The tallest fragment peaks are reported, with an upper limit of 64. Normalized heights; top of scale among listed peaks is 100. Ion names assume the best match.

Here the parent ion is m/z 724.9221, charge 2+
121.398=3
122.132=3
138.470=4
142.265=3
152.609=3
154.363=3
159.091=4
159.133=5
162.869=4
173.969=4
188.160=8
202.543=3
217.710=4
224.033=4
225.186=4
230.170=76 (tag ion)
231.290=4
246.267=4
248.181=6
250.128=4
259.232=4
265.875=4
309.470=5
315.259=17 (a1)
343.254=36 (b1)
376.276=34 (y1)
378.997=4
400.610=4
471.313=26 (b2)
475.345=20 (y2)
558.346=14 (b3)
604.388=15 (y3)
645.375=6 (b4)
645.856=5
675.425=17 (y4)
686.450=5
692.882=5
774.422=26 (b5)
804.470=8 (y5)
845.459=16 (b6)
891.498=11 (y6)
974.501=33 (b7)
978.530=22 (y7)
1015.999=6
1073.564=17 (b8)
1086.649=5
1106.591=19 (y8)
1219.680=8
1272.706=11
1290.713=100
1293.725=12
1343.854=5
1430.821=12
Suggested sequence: [TMT6plex]-LQSSEAEVK[TMT6plex] 99%
Modifications: a TMT 6/10/11-plex tag on the N-terminus and a TMT 6/10/11-plex tag on K9
Molecular formula: C57[13C]8H111N13[15N]2O21
Calculated mass: 1447.8288 Da
Error: +0.6 ppm
Explained intensity: 60%
Bond coverage: 8 of 8
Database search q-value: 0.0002
Organism: Canis lupus
Observed mass: 1447.830 Da

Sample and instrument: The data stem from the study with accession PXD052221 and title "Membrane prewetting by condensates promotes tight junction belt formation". The biological source of the sample is Canis lupus familiaris. Recorded for this sample: strain: MDCK-II. enzyme=trypsin. For these measurements the instrument was Orbitrap Fusion Lumos.